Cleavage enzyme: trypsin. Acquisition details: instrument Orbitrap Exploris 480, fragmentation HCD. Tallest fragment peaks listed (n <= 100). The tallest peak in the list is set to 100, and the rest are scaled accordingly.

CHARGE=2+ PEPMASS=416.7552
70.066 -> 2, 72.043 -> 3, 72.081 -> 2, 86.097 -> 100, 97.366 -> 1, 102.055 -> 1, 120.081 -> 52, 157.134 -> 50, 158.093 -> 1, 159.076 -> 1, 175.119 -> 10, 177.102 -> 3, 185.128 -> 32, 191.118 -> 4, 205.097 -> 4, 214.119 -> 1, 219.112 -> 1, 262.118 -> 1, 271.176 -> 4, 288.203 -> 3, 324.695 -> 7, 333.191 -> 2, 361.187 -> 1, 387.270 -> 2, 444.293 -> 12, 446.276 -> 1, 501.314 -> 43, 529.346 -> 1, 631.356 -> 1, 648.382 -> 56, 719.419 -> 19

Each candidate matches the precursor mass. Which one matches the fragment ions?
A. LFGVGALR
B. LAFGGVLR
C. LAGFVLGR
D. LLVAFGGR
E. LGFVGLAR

Answer: B
Match counts for b and y ions: 3 for A, 9 for B, 6 for C, 2 for D and 2 for E.

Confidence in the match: confident
Assigned peaks:
175.119 y1 +R
288.203 y2 +L
387.270 y3 +V
444.293 y4 +G
501.314 y5 +G
648.382 y6 +F
324.695 y6 2+
719.419 y7 +A
185.128 b2 +LA
158.093 y1-NH3
271.176 y2-NH3
631.356 y6-NH3
157.134 a2
177.102 int FG-CO
191.118 int AF-CO
205.097 int FG
214.119 int GGV
219.112 int AF
262.118 int FGG
361.187 int FGGV
72.081 Imm-V
86.097 Imm-L/I
120.081 Imm-F